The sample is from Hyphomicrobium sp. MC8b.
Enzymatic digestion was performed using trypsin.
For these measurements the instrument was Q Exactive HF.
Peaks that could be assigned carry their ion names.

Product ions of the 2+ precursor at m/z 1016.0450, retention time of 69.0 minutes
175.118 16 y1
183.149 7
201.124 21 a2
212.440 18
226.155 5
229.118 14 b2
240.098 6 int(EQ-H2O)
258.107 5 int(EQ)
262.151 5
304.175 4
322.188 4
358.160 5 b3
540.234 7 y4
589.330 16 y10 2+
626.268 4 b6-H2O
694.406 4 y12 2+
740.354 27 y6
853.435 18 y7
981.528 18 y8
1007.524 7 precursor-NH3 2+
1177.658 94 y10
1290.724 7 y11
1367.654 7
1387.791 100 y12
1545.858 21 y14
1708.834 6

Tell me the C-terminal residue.
Arginine (R)

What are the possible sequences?
DLEQGTPIPVKITVYSDR
Confidence: 0.99

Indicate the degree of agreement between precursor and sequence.
We calculate m/z 1016.0415, so the error is +3.5 ppm.

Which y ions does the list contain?
y1, y4, y6, y7, y8, y10, y11, y12 and y14.

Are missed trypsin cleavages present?
Missed sites: 1, after K11.